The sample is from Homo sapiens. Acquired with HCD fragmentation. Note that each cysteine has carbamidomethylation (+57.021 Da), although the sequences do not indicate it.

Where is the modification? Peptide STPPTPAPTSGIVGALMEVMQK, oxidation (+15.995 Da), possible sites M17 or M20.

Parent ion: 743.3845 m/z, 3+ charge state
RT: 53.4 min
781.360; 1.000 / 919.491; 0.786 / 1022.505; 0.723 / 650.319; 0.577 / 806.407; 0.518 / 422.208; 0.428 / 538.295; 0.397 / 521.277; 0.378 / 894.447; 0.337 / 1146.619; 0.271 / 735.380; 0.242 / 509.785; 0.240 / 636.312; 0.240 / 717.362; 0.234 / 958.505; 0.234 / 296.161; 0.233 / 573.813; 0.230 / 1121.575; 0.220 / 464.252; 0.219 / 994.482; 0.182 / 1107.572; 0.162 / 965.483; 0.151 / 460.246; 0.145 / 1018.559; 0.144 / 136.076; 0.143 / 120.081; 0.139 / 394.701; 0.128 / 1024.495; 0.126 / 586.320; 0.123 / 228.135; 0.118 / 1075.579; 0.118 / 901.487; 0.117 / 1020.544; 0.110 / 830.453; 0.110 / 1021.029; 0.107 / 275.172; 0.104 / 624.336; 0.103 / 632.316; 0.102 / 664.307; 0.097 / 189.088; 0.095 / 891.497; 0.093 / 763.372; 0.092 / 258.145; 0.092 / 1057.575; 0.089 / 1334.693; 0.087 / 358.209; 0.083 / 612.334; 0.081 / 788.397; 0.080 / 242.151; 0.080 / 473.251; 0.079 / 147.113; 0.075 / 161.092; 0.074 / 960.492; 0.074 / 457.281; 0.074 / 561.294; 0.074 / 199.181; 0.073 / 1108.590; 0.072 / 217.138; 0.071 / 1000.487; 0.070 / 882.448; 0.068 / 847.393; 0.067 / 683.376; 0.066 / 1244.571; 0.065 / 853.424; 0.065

Position of the modification: M20. Written out: STPPTPAPTSGIVGALMEVM(+15.99)QK. The modification must be on M20, not on M17, to fit y3 at 422.208, y4 at 521.277 and y5 at 650.319.

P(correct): 0.99
Assigned peaks: 781.360 y6 | 1022.505 y9 | 650.319 y5 | 422.208 y3 | 521.277 y4 | 894.447 y7 | 717.362 y6-CH4SO | 958.505 y9-CH4SO | 296.161 internal-TPP | 1121.575 y10 | 464.252 internal-PPTPA | 994.482 b11 | 1107.572 b12 | 965.483 y8 | 586.320 y5-CH4SO | 228.135 internal-VGA | 901.487 y8-CH4SO | 275.172 y2 | 632.316 y5-H2O | 189.088 b2 | 258.145 a3 | 1057.575 y10-CH4SO | 1334.693 b15 | 358.209 y3-CH4SO | 242.151 internal-GAL | 147.113 y1 | 161.092 a2 | 457.281 y4-CH4SO | 561.294 y10++